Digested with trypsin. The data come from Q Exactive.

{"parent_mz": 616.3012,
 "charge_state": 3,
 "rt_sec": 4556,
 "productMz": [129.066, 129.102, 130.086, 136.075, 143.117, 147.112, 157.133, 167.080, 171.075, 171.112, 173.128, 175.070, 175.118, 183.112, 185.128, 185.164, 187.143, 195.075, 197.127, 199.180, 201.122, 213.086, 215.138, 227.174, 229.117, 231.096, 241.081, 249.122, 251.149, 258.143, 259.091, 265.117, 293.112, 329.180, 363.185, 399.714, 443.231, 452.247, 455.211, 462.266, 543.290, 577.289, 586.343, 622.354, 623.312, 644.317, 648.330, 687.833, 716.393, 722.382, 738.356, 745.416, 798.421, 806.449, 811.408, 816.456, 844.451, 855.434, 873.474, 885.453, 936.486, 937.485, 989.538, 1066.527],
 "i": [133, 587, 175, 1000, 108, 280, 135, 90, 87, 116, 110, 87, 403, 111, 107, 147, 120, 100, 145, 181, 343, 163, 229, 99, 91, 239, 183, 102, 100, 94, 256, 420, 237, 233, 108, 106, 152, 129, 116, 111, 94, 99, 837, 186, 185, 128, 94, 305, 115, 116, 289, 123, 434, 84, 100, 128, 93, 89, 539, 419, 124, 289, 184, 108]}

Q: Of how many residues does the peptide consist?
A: Length: 16 residues.

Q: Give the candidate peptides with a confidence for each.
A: EELTSSDSLSPDPWKR, probability 0.99

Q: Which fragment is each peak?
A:
y(1) +R	175.12
y(4) +PWK	586.34
y(6) +PD	798.42
y(6)^2+	399.71
y(7) +S	885.45
y(7)^2+	443.23
y(9)^2+ +SL	543.29
y(11)^2+ +SD	644.32
y(12)^2+ +S	687.83
y(13)^2+ +T	738.36
b(2) +EE	259.09
b(2)-18	241.08
b(4)-18	455.21
a(2)	231.10

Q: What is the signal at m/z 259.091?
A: The ion at m/z 259.091 is b(2), corresponding to the first 2 residues (EE), charge 1+.

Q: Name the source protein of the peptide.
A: Afadin (AFDN, A0A671V565), residues 1493 to 1508.

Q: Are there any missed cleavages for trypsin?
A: 1 left uncut: after K15.

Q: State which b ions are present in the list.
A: b2.